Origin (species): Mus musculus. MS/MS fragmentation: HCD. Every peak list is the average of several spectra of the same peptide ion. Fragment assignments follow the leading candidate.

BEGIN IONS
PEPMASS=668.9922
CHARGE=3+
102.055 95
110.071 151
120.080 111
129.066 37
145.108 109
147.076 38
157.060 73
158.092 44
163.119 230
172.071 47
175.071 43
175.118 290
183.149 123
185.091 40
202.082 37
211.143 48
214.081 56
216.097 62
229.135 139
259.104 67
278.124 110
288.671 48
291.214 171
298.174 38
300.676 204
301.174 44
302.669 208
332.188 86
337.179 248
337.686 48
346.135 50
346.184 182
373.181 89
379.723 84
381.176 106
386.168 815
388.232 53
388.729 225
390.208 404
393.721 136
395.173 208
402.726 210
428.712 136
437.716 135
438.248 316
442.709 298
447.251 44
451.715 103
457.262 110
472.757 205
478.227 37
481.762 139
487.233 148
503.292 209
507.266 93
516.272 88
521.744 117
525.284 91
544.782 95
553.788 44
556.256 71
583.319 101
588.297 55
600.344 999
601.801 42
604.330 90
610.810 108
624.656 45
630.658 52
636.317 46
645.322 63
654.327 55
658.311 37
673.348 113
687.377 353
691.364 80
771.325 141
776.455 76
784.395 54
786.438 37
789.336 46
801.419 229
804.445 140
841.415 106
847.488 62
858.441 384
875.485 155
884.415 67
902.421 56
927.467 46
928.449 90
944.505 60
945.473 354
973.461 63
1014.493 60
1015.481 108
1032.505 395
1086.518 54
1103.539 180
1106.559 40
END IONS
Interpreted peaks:
175.118 → y1
390.208 → y3
503.292 → y4
600.344 → y5
300.676 → y5^2+
687.377 → y6
801.419 → y7
858.441 → y8
945.473 → y9
1032.505 → y10
1103.539 → y11
278.124 → b3^2+
789.336 → b5
395.173 → b5^2+
902.421 → b6
451.715 → b6^2+
973.461 → b7
487.233 → b7^2+
158.092 → y1-17
373.181 → y3-17
583.319 → y5-17
784.395 → y7-17
841.415 → y8-17
927.467 → y9-18
928.449 → y9-17
1014.493 → y10-18
1015.481 → y10-17
1086.518 → y11-17
457.262 → b3-98
229.135 → b3-98^2+
604.330 → b4-98
302.669 → b4-98^2+
691.364 → b5-98
771.325 → b5-18
346.184 → b5-98^2+
386.168 → b5-18^2+
804.445 → b6-98
884.415 → b6-18
402.726 → b6-98^2+
442.709 → b6-18^2+
875.485 → b7-98
438.248 → b7-98^2+
478.227 → b7-18^2+
481.762 → b8-98^2+
521.744 → b8-18^2+
1106.559 → b10-98
553.788 → b10-98^2+
610.810 → b11-98^2+
654.327 → b12-98^2+
147.076 → int. SS-28
157.060 → int. SS-18
172.071 → int. GN
175.071 → int. SS
183.149 → int. PI-28
185.091 → int. SP
202.082 → int. NS
211.143 → int. PI
216.097 → int. SQ
259.104 → int. SGN
298.174 → int. SPI
346.135 → int. SSGN
120.080 → Imm-F
145.108 → cleaved tag
301.174 → y5^2+ 13C
ID: [iTRAQ4plex]-SRS[Phospho]FSLASSGNSPISQR
Est. probability: 75%
Alternative assignments: [iTRAQ4plex]-S[Phospho]RSFSLASSGNSPISQR 20%
The fragments leave the site open.